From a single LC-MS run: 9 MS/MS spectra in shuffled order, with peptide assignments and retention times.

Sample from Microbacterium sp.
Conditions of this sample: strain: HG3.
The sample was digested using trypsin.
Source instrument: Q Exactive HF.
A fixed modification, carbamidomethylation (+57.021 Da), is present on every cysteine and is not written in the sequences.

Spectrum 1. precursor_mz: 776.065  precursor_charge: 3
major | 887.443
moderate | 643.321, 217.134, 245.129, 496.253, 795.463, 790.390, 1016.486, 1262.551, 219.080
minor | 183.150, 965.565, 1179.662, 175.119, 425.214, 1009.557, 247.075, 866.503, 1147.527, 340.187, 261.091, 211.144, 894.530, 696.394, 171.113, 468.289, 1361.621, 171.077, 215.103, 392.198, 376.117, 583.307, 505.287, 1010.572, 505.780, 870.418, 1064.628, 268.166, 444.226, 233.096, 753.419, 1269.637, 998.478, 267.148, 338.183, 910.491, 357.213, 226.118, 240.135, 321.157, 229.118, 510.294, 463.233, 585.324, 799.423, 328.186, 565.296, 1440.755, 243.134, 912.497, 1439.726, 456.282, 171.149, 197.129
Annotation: 175.119 = y1 +R, 338.183 = y2 +Y, 425.214 = y3 +S, 496.253 = y4 +A, 643.321 = y5 +F, 790.390 = y6 +F, 887.443 = y7 +P, 444.226 = y7(2+), 1016.486 = y8 +E, 1147.527 = y9 +M, 1262.551 = y10 +D, 1361.621 = y11 +V, 171.113 = b2 +GL, 268.166 = b3 +P, 510.294 = b5 +LE, 753.419 = b7 +KD, 866.503 = b8 +L, 965.565 = b9 +V, 1064.628 = b10 +V, 1179.662 = b11 +D, 321.157 = y2-NH3, 870.418 = y7-NH3, 998.478 = y8-H2O, 183.150 = internal LP-CO, 211.144 = internal LP, 215.103 = internal VD, 217.134 = internal PF-CO, 219.080 = internal DM-CO, 229.118 = internal DL, 233.096 = internal ME-CO, 243.134 = internal LE, 245.129 = internal PF, 247.075 = internal DM, 261.091 = internal ME, 328.186 = internal DLV, 340.187 = internal PLE, 357.213 = internal KDL, 376.117 = internal DME, 392.198 = internal PFF, 456.282 = internal KDLV, 463.233 = internal PFFA, 583.307 = internal PLEKD, 696.394 = internal PLEKDL
Top hit: GLPLEKDLVVDMEPFFASYR, near certain
RT: 111.3 min

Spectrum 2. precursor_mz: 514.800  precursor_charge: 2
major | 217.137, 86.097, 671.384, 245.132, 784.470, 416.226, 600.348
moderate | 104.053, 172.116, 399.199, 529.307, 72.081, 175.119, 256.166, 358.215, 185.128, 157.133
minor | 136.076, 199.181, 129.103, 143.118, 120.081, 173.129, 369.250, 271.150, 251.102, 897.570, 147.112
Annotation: 175.119 = y1 +R, 416.226 = y4 +PGS, 529.307 = y5 +L, 600.348 = y6 +A, 671.384 = y7 +A, 784.470 = y8 +L, 245.132 = b2 +ML, 358.215 = b3 +L, 399.199 = y4-NH3, 217.137 = a2, 157.133 = internal LA-CO, 185.128 = internal LA, 256.166 = internal LAA, 369.250 = internal LLAA, 86.097 = Imm-L/I, 104.053 = Imm-M
Top hit: MLLAALPGSR, near certain
RT: 61.7 min

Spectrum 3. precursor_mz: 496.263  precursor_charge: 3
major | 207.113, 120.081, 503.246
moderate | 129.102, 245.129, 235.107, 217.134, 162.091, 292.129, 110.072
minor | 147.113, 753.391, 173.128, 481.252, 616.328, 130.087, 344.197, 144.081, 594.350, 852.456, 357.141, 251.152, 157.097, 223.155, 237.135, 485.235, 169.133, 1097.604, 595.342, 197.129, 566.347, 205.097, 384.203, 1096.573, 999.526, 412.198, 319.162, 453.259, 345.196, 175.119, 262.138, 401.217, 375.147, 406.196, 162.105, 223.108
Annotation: 147.113 = y1 +K, 262.138 = y2 +D, 319.162 = y3 +G, 406.196 = y4 +S, 503.246 = y5 +P, 616.328 = y6 +I, 753.391 = y7 +H, 852.456 = y8 +V, 999.526 = y9 +F, 1096.573 = y10 +P, 235.107 = b2 +SF, 292.129 = b3 +G, 129.102 = y1-H2O, 130.087 = y1-NH3, 485.235 = y5-H2O, 207.113 = a2, 157.097 = internal GV, 169.133 = internal VP-CO, 197.129 = internal VP, 205.097 = internal FG, 217.134 = internal PF-CO, 223.155 = internal HI-CO, 237.135 = internal VH, 245.129 = internal PF, 251.152 = internal HI, 344.197 = internal VPF, 357.141 = internal PSGD, 384.203 = internal FVH, 401.217 = internal FGVP, 481.252 = internal PFVH, 110.072 = Imm-H, 120.081 = Imm-F
Top hit: SFGVPFVHIPSGDK, near certain
RT: 69.3 min

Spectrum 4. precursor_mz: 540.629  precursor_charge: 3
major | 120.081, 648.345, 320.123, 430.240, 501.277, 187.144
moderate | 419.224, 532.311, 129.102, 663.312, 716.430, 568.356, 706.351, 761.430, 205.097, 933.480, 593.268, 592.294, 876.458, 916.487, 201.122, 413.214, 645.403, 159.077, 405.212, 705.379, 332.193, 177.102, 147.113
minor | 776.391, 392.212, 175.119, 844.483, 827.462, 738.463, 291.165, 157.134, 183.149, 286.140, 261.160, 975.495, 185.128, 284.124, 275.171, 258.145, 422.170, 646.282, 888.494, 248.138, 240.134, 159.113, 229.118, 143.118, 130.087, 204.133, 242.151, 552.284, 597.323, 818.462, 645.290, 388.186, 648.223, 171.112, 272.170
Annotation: 147.113 = y1 +K, 275.171 = y2 +Q, 332.193 = y3 +G, 419.224 = y4 +S, 532.311 = y5 +L, 645.403 = y6 +I, 716.430 = y7 +A, 844.483 = y8 +Q, 663.312 = b6, 776.391 = b7 +I, 975.495 = b9 +QA, 129.102 = y1-H2O, 130.087 = y1-NH3, 258.145 = y2-NH3, 827.462 = y8-NH3, 646.282 = b6-NH3
Top hit: KTTNSMIQAILSGQK, near certain
Likely co-fragmented peptide: SFRSDLPLLAETSGK (3+, m/z 540.96): 204.133 = y2, 291.165 = y3, 392.212 = y4, 592.294 = y6, 593.268 = b5, 705.379 = y7, 706.351 = b6, 818.462 = y8, 916.487 = b8
RT: 60.8 min

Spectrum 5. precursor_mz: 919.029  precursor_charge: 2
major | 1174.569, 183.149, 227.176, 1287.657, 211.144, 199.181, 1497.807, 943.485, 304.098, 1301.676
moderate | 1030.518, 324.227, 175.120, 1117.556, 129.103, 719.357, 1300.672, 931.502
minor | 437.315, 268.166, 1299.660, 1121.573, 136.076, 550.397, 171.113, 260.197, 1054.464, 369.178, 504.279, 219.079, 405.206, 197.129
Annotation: 175.120 = y1 +R, 405.206 = y3 +TE, 943.485 = y8, 1030.518 = y9 +S, 1117.556 = y10 +S, 1174.569 = y11 +G, 1287.657 = y12 +L, 1497.807 = y14 +PI, 227.176 = b2 +LI, 437.315 = b4 +LP, 550.397 = b5 +I, 199.181 = a2, 171.113 = internal LG, 183.149 = internal LP-CO, 211.144 = internal LP, 324.227 = internal ILP
Top hit: LILPILGSSPEQAITER, near certain
RT: 96.5 min

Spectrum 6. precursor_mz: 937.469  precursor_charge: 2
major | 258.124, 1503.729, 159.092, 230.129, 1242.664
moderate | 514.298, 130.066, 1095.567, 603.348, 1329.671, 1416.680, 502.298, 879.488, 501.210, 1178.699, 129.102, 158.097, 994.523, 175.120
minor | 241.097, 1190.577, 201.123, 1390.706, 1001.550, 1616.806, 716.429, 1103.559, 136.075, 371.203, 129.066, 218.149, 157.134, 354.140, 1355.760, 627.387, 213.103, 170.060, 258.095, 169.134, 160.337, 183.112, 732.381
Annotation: 218.149 = y2 +AK, 502.298 = y5 +GNI, 603.348 = y6 +T, 716.429 = y7 +I, 879.488 = y8 +Y, 994.523 = y9 +D, 1095.567 = y10 +T, 1329.671 = y12 +SF, 1416.680 = y13 +S, 1503.729 = y14 +S, 1616.806 = y15 +I, 258.124 = b2 +WA, 371.203 = b3 +I, 129.102 = y1-H2O, 201.123 = y2-NH3, 230.129 = a2, 136.075 = Imm-Y, 159.092 = Imm-W
Top hit: WAISSSFTDYITGNIAK, near certain
RT: 102.3 min

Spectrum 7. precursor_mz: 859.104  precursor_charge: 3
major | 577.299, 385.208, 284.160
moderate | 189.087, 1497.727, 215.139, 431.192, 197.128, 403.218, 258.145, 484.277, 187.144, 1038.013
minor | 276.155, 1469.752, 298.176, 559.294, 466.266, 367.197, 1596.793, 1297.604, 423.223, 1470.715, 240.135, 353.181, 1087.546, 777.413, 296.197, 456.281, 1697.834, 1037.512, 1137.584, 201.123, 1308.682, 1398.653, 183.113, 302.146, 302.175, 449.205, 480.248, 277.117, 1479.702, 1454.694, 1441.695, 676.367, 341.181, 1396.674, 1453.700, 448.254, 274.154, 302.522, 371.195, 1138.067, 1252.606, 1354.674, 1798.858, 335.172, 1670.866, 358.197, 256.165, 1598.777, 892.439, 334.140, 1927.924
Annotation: 276.155 = y2 +EK, 423.223 = y3 +F, 480.248 = y4 +G, 577.299 = y5 +P, 676.367 = y6 +V, 777.413 = y7 +T, 892.439 = y8 +D, 1308.682 = y11 +FRI, 1037.512 = y18(2+), 1137.584 = y20(2+) +TV, 189.087 = b2 +ST, 302.175 = b3 +L, 403.218 = b4 +T, 1798.858 = b16, 258.145 = y2-H2O, 559.294 = y5-H2O, 284.160 = b3-H2O, 385.208 = b4-H2O, 484.277 = b5-H2O, 1396.674 = b13-H2O, 183.113 = internal TV-H2O, 187.144 = internal TL-CO, 197.128 = internal VP, 201.123 = internal TV, 215.139 = internal TL, 277.117 = internal FE, 298.176 = internal TVP, 334.140 = internal GFE, 431.192 = internal PGFE, 1038.013 = y18(2+) M+1
Top hit: STLTVGSTDYEIFRIDTVPGFEK, near certain
RT: 93.5 min

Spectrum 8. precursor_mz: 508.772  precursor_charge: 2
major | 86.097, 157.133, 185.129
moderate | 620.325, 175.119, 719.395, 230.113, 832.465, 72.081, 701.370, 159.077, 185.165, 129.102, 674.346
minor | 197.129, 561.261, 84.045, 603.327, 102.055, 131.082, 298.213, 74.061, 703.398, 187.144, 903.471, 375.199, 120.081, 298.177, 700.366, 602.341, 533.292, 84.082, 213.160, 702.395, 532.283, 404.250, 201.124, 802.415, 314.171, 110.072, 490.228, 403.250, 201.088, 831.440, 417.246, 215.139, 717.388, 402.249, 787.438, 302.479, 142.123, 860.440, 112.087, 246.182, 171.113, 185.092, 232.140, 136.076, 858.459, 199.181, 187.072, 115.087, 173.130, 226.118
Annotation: 175.119 = y1 +R, 375.199 = y3 +AE, 490.228 = y4 +D, 561.261 = y5 +A, 674.346 = y6 +L, 787.438 = y7 +L, 858.459 = y8 +A, 159.077 = b2 +SA, 230.113 = b3 +A, 131.082 = a2, 84.045 = Imm-E-H2O, 86.097 = Imm-L/I, 102.055 = Imm-E, 112.087 = Imm-R-NH3
Top hit: SAALLADAER, near certain
Likely co-fragmented peptide: ALIVSEGTVK (2+, m/z 508.80): 185.129 = b2, 246.182 = y2, 298.213 = b3, 404.250 = y4, 533.292 = y5, 620.325 = y6, 719.395 = y7
RT: 31.3 min

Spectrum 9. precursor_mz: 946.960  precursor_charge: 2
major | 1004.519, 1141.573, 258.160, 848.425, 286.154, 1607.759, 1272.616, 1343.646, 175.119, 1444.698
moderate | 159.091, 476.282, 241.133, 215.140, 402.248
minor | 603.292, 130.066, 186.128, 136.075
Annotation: 175.119 = y1 +R, 476.282 = y4 +TLS, 848.425 = y7 +GWE, 1004.519 = y9 +GV, 1141.573 = y10 +H, 1272.616 = y11 +M, 1343.646 = y12 +A, 1444.698 = y13 +T, 1607.759 = y14 +Y, 286.154 = b2 +WV, 603.292 = b5-H2O, 258.160 = a2, 215.140 = internal TL, 136.075 = Imm-Y, 159.091 = Imm-W
Top hit: WVYTAMHGVGWETLSR, near certain
RT: 71.4 min